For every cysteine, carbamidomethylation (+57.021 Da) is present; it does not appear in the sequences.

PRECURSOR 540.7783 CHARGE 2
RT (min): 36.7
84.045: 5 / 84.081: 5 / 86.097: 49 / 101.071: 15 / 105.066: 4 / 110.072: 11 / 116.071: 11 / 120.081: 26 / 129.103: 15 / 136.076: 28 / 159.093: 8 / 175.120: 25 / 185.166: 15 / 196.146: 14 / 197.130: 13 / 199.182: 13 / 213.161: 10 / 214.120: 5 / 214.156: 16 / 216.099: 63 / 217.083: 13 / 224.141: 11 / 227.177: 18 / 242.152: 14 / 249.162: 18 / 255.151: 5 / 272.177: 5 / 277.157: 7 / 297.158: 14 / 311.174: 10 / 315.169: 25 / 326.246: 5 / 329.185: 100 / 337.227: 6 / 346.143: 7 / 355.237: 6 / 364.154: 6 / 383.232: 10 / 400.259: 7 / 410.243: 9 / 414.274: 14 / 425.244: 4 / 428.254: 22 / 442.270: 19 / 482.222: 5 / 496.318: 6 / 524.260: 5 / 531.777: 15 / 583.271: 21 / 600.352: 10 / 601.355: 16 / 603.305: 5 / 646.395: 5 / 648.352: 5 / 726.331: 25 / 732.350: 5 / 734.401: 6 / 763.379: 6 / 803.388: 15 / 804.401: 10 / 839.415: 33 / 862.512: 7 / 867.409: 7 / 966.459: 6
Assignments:
m/z 84.045: Imm-Q-NH3
m/z 86.097: Imm-L/I
m/z 101.071: a1
m/z 120.081: Imm-F
m/z 175.120: y1
m/z 214.156: a2
m/z 224.141: b2-H2O
m/z 242.152: b2
m/z 337.227: b3-H2O
m/z 355.237: b3
m/z 482.222: y3
m/z 531.777: parent-H2O++
m/z 583.271: y4
m/z 726.331: y5
m/z 839.415: y6
Call: QLLE[Methyl]TFCR - 90%
Modifications: methylation on E4; Molecular formula: C47H77N13O14S; Precursor mass error: -1.2 ppm; Explained intensity: 30%; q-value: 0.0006; Protein's organism: Prevotella intermedia

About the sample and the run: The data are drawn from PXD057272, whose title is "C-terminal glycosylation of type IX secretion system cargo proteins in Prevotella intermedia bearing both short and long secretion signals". The sample under study is from Prevotella intermedia ATCC 25611 = DSM 20706. Conditions of this sample: strain: ATCC 25611; medium: brain-heart infusion and tryptic soy broth with hemin, vitamin K and cysteine; time: 24 h growth. The proteins underwent trypsin digestion. Instrument: Orbitrap Fusion Lumos.